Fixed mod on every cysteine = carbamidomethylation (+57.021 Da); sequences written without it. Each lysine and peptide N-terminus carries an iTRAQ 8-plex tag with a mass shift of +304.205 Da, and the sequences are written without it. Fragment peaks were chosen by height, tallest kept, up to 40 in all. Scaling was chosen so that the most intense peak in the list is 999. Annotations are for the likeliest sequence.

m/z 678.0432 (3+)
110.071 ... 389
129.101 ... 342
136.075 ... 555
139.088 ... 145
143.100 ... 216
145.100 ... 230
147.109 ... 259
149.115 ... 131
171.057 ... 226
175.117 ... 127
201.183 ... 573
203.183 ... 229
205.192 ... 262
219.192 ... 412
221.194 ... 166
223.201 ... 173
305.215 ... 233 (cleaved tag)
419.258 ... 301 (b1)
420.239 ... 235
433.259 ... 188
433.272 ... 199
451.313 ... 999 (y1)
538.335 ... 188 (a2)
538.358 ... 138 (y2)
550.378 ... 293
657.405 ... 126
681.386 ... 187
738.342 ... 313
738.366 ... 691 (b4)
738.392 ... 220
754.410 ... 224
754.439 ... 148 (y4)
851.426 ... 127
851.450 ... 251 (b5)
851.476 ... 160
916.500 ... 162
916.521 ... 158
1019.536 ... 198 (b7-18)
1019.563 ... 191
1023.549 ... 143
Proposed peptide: NFGDLVSIQSESK
Estimated probability: 0.99
PTMs: only the fixed ones
Calculated monoisotopic mass: 2031.1098 Da
Precursor mass error: -1.0 ppm
Bonds covered: 6 of 12
Residues the ladder does not order: F2-D4, V6-Q9, S10-E11

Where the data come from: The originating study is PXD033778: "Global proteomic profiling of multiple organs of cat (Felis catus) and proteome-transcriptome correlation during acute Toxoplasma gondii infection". Taxonomy: Felis catus. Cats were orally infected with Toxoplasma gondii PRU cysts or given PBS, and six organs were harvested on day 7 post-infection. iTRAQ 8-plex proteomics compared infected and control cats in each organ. The sample: time: 7 days post-infection. The protease here was trypsin. Spectra from TripleTOF 5600.